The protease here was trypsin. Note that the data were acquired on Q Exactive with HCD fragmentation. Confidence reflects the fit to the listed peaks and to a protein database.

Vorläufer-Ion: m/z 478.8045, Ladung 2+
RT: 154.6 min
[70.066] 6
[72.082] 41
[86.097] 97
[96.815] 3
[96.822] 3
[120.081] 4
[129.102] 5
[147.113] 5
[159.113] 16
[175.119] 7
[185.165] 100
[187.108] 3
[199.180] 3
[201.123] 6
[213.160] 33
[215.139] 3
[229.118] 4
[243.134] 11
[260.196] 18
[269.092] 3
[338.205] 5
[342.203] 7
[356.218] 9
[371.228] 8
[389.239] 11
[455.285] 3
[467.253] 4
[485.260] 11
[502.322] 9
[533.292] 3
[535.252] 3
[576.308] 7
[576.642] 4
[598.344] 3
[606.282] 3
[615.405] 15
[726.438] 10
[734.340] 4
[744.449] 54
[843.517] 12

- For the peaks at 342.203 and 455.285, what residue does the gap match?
  For a gap of 113.082, the match is leucine or isoleucine (L/I), with residue mass 113.084.

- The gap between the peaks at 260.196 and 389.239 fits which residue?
  The gap comes to 129.043. The residue that fits is glutamate (E), residue mass 129.043.

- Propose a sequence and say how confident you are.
  LVELIELK (99%)

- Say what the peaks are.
  147.113 = y1, 260.196 = y2, 389.239 = y3, 502.322 = y4, 615.405 = y5, 744.449 = y6, 843.517 = y7, 213.160 = b2, 342.203 = b3, 455.285 = b4, 129.102 = y1-H2O, 371.228 = y3-H2O, 726.438 = y6-H2O, 185.165 = a2, 201.123 = int. VE-CO, 215.139 = int. EL-CO, 229.118 = int. VE, 243.134 = int. EL, 338.205 = int. ELI-H2O, 356.218 = int. ELI, 485.260 = int. ELIE, 72.082 = imm. V, 86.097 = imm. L/I